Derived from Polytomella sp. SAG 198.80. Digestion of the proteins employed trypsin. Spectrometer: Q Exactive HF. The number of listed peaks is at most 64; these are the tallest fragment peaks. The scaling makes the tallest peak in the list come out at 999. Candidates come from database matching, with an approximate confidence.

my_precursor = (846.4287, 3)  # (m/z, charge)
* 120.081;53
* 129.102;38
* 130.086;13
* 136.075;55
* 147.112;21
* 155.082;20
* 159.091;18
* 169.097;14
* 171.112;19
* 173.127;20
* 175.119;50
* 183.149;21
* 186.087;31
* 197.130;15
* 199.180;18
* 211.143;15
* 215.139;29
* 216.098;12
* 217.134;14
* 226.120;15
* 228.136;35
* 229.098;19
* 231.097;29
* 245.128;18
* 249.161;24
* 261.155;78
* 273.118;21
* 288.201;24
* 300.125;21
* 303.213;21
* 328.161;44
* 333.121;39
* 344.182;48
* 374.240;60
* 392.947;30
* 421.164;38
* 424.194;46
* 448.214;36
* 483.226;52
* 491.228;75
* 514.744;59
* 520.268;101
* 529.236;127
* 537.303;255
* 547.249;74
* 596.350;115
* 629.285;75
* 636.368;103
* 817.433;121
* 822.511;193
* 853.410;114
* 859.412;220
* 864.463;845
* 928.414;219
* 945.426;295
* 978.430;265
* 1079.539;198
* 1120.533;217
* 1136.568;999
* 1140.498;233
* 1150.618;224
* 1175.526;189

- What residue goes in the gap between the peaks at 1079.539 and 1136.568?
  Gap of 57.029 observed, consistent with residue mass 57.021 for glycine (G).

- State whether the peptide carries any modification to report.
  Reportable modification: yes; oxidation on M3.

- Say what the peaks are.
    147.112 y1
  261.155 y2
  374.240 y3
  537.303 y4
  636.368 y5
  864.463 y7
  1079.539 y9
  1136.568 y10
  186.087 b2
  333.121 b3
  547.249 b5
  1175.526 b11
  129.102 y1-H2O
  130.086 y1-NH3
  520.268 y4-NH3
  529.236 b5-H2O
  928.414 b9-NH3
  171.112 int. IG
  197.130 int. TI-H2O
  215.139 int. TI
  216.098 int. NT
  229.098 int. PM
  231.097 int. TE
  273.118 int. GNT
  328.161 int. NNV
  344.182 int. TEL
  491.228 int. PMVY
  136.075 Imm-Y

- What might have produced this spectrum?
  ANM(ox)TIANNVTELIGNTPMVYLNK (confidence 99%)

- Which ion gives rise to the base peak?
  Peak at m/z 1136.568, assigned y10: the last 10 residues (GNTPMVYLNK), charge 1+.

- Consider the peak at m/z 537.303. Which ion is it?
  m/z 537.303 is assigned as y4, that is, the last 4 residues (YLNK), charge 1+.